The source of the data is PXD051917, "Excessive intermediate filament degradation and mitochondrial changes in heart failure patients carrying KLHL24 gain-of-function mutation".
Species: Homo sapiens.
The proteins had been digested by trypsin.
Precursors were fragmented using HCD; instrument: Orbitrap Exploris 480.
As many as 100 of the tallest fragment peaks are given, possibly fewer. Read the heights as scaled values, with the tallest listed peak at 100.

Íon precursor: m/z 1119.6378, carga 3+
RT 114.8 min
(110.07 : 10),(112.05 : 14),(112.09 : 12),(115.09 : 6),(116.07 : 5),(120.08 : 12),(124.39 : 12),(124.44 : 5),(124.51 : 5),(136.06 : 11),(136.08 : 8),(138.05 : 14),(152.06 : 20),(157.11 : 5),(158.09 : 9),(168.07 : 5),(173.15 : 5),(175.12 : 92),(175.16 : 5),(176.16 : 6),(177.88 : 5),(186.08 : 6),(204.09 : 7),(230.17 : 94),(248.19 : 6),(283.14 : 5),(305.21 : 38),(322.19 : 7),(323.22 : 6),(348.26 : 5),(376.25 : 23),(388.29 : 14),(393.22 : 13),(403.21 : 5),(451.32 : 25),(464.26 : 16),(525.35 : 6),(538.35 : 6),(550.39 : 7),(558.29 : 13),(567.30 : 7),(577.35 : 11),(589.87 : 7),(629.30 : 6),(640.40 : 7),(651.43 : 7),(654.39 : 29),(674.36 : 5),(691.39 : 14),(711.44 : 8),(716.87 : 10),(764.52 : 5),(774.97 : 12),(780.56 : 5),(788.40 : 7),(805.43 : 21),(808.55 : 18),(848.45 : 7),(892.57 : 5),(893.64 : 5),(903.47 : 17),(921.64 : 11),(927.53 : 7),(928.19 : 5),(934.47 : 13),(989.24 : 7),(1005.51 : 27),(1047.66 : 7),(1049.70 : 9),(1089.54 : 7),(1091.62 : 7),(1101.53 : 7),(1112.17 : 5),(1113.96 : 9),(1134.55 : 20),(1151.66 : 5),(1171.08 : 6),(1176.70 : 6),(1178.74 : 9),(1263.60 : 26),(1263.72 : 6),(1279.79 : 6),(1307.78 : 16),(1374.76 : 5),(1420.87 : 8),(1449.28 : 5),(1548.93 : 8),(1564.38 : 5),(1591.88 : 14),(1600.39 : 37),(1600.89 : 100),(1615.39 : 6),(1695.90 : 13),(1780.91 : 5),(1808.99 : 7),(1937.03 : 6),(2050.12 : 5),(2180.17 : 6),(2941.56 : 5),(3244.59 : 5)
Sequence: [+304.2071]-AK[+304.2071]LQEEIQLK[+304.2071]EEAENNLAAFR (prob. 0.99)
Modified residues: a TMTpro tag on the N-terminus, a TMTpro tag on K2 and a TMTpro tag on K10
Chemical formula: C130[13C]21H249N33[15N]6O45
Theoretical neutral mass: 3355.8921 Da
Explained intensity: 48%
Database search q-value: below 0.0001
Protein match: Desmin (DES, P17661)
Residues whose order the peaks leave open: none
Peaks accounted for: imm. R-NH3 112.09, imm. F 120.08, y1-H2O 157.11, y1-NH3 158.09, y1 175.12, cleaved tag 305.21, y2 322.19, a1 348.26, b1 376.25, y3 393.22, y4 464.26, b4^2 525.35, y5 577.35, b5^2 589.87, b6^2 654.39, y6-NH3 674.36, y6 691.39, b8^2 774.97, a2 780.56, y7-NH3 788.40, y7 805.43, b2 808.55, y12^2 848.45, a3 893.64, b3 921.64, y8 934.47, y9 1005.51, b10^2 1047.66, b4 1049.70, b11^2 1112.17, prec-NH3^3 1113.96, y10 1134.55, b12^2 1176.70, b5 1178.74, y11 1263.60, a6 1279.79, b6 1307.78, b7 1420.87, b8 1548.93, y12 1695.90, y13 1808.99, y14 1937.03, y15 2050.12